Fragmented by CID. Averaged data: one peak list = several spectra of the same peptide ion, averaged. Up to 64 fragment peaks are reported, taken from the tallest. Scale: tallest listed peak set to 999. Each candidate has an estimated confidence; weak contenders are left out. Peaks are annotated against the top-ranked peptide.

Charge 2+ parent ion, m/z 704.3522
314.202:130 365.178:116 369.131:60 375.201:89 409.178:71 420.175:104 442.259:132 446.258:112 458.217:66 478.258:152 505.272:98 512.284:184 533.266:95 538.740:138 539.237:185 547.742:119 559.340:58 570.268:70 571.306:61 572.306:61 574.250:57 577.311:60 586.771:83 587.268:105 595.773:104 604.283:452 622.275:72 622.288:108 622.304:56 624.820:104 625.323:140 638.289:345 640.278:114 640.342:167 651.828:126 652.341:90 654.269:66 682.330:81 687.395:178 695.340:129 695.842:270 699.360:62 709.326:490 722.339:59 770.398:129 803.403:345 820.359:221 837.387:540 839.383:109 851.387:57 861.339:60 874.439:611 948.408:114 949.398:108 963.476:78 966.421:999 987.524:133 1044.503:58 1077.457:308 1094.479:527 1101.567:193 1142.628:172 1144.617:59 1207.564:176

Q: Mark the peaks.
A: 365.178 (y3 +MSK); 478.258 (y4 +I); 638.289 (y5 +C(cam)); 709.326 (y6 +A); 837.387 (y7 +Q); 966.421 (y8 +E); 1094.479 (y9 +Q); 547.742 (y9(2+)); 1207.564 (y10 +I); 604.283 (y10(2+)); 314.202 (b3 +SII); 442.259 (b4 +Q); 571.306 (b5 +E); 699.360 (b6 +Q); 770.398 (b7 +A); 820.359 (y7-17); 948.408 (y8-18); 949.398 (y8-17); 1077.457 (y9-17); 538.740 (y9-18(2+)); 539.237 (y9-17(2+)); 595.773 (y10-17(2+)); 651.828 (y11-18(2+)); 682.330 (b6-17); 695.340 (precursor-18(2+))

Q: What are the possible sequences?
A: SIIQEQAC(cam)IMSK 0.99

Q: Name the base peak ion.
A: That peak, m/z 966.421, is y8: the last 8 residues (EQACIMSK), charge 1+.